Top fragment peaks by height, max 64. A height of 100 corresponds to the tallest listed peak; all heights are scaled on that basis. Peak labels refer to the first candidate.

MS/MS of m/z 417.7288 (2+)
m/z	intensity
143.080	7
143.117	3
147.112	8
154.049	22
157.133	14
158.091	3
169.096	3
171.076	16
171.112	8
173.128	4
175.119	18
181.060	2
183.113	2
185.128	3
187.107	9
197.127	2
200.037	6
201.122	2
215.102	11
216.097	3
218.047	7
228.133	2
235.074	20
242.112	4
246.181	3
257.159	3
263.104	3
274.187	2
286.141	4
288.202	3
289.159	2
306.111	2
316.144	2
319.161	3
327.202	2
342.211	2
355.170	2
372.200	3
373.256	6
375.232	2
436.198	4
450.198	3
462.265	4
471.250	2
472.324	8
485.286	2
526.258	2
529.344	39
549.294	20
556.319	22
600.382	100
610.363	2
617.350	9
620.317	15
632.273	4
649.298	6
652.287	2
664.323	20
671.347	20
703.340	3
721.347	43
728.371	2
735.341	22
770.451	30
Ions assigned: 175.12 -> y1, 274.19 -> y2, 373.26 -> y3, 472.32 -> y4, 529.34 -> y5, 600.38 -> y6, 235.07 -> b2, 306.11 -> b3, 158.09 -> y1-NH3, 257.16 -> y2-NH3, 171.08 -> b2-CH4SO, 242.11 -> b3-CH4SO, 228.13 -> int AGV, 327.20 -> int AGVV
Candidate: SM[+15.9949]AGVVVR (99%)
Molecular formula: C34H63N11O11S | Precursor error: +0.1 ppm | Backbone bonds with an ion: 6 of 7 | Taxon: Homo sapiens | Precursor neutral mass: 833.443 Da

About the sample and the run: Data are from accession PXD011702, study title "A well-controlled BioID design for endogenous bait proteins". The specimen is from Homo sapiens. The sample: strain: HCT116; material: cells; treatment: doxorubicin and biotin; dose: doxorubicin 1 µM; biotin 50 µM; time: 24 h; medium: McCoy's 5A with dialyzed FBS; extract: streptavidin enrichment of biotinylated proteins. Proteins were cut into peptides with trypsin. For these measurements the instrument was Q Exactive. Charge deconvolution was applied to those fragments whose charge was readable.